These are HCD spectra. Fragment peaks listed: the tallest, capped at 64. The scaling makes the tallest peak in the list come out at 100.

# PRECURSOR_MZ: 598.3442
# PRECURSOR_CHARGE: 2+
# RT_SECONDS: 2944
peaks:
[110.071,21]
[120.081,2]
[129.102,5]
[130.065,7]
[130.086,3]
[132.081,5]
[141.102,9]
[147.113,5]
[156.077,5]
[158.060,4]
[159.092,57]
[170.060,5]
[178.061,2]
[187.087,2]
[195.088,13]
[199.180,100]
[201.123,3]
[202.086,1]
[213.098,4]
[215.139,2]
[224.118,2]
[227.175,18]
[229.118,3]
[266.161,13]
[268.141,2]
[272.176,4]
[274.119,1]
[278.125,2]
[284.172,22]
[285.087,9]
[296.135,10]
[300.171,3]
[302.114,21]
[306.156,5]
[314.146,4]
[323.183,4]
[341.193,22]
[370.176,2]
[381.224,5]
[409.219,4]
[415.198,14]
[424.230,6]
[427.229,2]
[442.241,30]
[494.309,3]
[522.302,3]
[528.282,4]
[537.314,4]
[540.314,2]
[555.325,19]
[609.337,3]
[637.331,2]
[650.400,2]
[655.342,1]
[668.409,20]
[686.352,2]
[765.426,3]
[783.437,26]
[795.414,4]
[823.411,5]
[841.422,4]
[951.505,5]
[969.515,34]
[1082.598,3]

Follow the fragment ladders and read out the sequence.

Precursor m/z = 598.3442, charge = 2+, neutral mass = 1194.674 Da.

For the y series, read from the C-terminus and start from water plus a proton (19.018):
y1 147.113: +128.095 = K
y2 284.172: +137.059 = H
y3 341.193: +57.021 = G
y4 442.241: +101.048 = T
y5 555.325: +113.084 = L/I
y6 668.409: +113.084 = L/I
y7 783.437: +115.028 = D
y8 969.515: +186.078 = W
y9 1082.598: +113.083 = L/I
Beyond the last y ion, up to the whole peptide (MH+): 113.08 = L/I

b series from the N-terminal end, starting value H+ (1.007):
b2 227.175: +226.168 = a gap consistent with L/I + L/I
b4 528.282: +301.107 = a gap that fits D + W (order open)

The match is IIWDILTGHK (calculated mass 1194.676 Da). The masses do not tell L from I, so that choice is not read from the ladders.

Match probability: 99%
Fragment matches:
m/z 199.180: a2
m/z 159.092: imm W
m/z 969.515: y8
m/z 442.241: y4
m/z 783.437: y7
m/z 284.172: y2
m/z 341.193: y3
m/z 110.071: imm H
m/z 302.114: internal WD
m/z 668.409: y6
m/z 555.325: y5
m/z 227.175: b2
m/z 415.198: internal IWD
m/z 195.088: internal GH
m/z 266.161: y2-H2O
m/z 296.135: internal TGH
m/z 424.230: y4-H2O
m/z 147.113: y1
m/z 129.102: y1-H2O
m/z 951.505: y8-H2O
m/z 323.183: y3-H2O
m/z 409.219: internal LTGH
m/z 528.282: b4
m/z 537.314: y5-H2O
m/z 272.176: internal IW-CO
m/z 300.171: internal IW
m/z 1082.598: y9
m/z 201.123: internal DI-CO
m/z 229.118: internal DI
m/z 130.086: y1-NH3
m/z 765.426: y7-H2O
m/z 650.400: y6-H2O
m/z 278.125: internal TGH-H2O
m/z 215.139: internal LT
m/z 274.119: internal WD-CO